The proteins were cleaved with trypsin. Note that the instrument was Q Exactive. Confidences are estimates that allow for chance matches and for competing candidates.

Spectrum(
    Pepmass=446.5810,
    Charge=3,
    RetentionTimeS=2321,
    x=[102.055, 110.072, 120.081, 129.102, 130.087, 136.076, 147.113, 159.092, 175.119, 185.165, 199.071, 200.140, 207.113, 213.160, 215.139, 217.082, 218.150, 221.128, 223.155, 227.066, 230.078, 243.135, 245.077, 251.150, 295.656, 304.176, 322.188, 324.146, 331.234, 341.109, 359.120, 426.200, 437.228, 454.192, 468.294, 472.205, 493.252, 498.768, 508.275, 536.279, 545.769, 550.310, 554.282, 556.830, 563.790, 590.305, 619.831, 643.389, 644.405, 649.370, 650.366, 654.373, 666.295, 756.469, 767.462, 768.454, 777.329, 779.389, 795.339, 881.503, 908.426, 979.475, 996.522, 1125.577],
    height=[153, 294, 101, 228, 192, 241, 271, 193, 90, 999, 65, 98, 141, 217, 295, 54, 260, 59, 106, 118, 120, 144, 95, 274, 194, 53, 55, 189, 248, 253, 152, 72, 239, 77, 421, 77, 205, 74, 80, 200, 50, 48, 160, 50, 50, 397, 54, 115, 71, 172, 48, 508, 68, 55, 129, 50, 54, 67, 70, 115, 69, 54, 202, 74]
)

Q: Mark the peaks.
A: 147.11 [y1 +K]; 218.15 [y2 +A]; 331.23 [y3 +L]; 468.29 [y4 +H]; 654.37 [y5 +W]; 767.46 [y6 +L]; 881.50 [y7 +N]; 996.52 [y8 +D]; 498.77 [y8^2]; 1125.58 [y9 +E]; 619.83 [y10^2 +L]; 213.16 [b2 +VL]; 129.10 [y1-H2O]; 130.09 [y1-NH3]; 200.14 [y2-H2O]; 554.28 [y9-H2O^2]; 185.17 [a2]; 215.14 [int. LE-CO]; 217.08 [int. ED-CO]; 223.16 [int. HL-CO]; 227.07 [int. ED-H2O]; 230.08 [int. DN]; 243.14 [int. LE]; 245.08 [int. ED]; 251.15 [int. HL]; 322.19 [int. HLA]; 324.15 [int. WH]; 341.11 [int. EDN-H2O]; 359.12 [int. EDN]; 437.23 [int. LWH]; 472.21 [int. LEDN]; 102.06 [immonium E]; 110.07 [immonium H]; 159.09 [immonium W]

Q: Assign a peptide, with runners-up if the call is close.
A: VLEDNLWHLAK
Chance of being right: 99%

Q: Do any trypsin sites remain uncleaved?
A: Zero.